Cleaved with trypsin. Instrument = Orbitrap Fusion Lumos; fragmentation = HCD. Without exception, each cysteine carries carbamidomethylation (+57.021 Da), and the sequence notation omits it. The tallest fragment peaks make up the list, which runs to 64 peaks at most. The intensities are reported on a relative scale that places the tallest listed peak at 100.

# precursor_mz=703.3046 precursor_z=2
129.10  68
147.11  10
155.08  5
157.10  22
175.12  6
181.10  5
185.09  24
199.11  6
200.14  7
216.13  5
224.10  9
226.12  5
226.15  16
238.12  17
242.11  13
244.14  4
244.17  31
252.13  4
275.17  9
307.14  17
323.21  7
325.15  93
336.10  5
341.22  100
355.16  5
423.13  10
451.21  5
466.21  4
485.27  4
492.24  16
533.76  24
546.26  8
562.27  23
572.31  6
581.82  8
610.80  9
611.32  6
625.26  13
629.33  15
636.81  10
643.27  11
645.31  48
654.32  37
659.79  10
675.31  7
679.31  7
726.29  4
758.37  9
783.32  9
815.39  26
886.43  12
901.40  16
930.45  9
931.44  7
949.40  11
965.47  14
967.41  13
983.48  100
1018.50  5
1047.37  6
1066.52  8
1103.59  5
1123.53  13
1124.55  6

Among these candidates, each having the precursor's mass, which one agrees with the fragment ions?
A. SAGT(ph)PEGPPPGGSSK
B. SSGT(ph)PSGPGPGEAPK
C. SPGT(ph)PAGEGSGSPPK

Option C. How many b and y ions match? 3 for A, 3 for B and 15 for C.

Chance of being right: 99%
Assigned peaks: 129.10 is y1-H2O+; 147.11 is y1+; 155.08 is int(PG); 157.10 is a2+; 185.09 is b2+; 224.10 is b3-H2O+; 226.12 is int(PAG); 226.15 is y2-H2O+; 242.11 is b3+; 244.17 is y2+; 323.21 is y3-H2O+; 325.15 is b4-H3PO4+; 336.10 is int(PGT(ph)); 341.22 is y3+; 355.16 is int(PAGE); 423.13 is b4+; 485.27 is y5+; 492.24 is y11++; 533.76 is y12-H3PO4++; 562.27 is y13-H3PO4++; 572.31 is y6+; 610.80 is y14-H3PO4++; 611.32 is y7-H2O+; 629.33 is y7+; 654.32 is prec-H3PO4++; 659.79 is y14++; 758.37 is y8+; 815.39 is y9+; 886.43 is y10+; 965.47 is y11-H2O+; 967.41 is b12-H3PO4+; 983.48 is y11+; 1047.37 is b12-H2O+; 1066.52 is y12-H3PO4+; 1123.53 is y13-H3PO4+